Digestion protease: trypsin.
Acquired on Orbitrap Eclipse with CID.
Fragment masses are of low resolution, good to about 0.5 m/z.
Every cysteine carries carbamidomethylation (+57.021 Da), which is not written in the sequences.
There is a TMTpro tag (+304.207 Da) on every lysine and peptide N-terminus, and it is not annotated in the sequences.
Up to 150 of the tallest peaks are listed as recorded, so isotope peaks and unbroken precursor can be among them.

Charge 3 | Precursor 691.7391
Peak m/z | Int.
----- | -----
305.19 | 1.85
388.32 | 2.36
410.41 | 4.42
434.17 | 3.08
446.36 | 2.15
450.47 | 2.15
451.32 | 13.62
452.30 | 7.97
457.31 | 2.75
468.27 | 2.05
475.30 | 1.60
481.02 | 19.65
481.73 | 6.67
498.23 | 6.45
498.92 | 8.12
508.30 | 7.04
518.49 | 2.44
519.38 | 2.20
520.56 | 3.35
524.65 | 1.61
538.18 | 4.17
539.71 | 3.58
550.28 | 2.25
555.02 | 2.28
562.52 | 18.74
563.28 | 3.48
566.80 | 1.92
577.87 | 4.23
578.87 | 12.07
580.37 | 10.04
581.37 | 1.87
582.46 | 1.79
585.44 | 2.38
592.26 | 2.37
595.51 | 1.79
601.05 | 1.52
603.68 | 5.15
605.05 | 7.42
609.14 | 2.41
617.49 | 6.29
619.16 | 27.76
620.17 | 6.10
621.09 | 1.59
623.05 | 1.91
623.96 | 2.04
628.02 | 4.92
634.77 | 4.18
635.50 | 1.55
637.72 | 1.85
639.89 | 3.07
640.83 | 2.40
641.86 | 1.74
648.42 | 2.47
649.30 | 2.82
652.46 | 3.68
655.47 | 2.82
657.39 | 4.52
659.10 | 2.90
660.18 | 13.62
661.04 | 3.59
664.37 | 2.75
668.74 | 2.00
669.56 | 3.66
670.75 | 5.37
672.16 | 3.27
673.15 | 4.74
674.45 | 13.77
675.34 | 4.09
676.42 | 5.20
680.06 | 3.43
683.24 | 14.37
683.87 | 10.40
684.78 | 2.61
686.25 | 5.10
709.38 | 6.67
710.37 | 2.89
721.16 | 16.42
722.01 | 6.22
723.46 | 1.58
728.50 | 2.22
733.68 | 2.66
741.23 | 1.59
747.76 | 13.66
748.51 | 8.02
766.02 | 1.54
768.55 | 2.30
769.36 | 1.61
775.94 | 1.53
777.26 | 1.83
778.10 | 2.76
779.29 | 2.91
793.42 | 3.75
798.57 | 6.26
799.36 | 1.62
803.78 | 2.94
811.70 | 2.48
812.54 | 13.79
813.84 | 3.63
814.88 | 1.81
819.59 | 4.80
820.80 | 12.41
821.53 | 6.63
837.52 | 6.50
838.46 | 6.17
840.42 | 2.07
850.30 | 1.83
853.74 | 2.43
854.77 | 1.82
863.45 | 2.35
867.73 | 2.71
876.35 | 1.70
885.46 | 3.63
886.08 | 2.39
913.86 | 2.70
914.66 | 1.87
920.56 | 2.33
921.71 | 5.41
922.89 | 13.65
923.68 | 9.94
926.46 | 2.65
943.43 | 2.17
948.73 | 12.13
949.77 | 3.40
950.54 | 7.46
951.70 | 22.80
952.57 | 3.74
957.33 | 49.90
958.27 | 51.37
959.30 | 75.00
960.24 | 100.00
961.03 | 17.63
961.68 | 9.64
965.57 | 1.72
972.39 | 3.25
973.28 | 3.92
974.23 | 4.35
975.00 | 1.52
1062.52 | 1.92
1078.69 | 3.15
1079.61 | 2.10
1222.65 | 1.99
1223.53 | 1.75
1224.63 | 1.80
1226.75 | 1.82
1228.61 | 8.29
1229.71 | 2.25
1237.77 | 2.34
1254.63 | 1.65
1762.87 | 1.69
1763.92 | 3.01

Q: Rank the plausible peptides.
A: EKEQLQEEK [confident]

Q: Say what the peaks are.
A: 451.32: y1, 562.52: b4++, 580.37: y2, 581.37: y2 iso1, 619.16: b5++, 683.24: b6++, 709.38: y3, 710.37: y3 iso1, 747.76: b7++, 820.80: y8++, 837.52: y4, 950.54: y5, 1078.69: y6, 1079.61: y6 iso1

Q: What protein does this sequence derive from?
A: Calcium-binding and coiled-coil domain-containing protein 1 (CALCOCO1, Q9P1Z2), residues 485 to 493.

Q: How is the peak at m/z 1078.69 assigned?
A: m/z: 1078.69 | Ion: y6 | Description: the last 6 residues (QLQEEK), charge 1+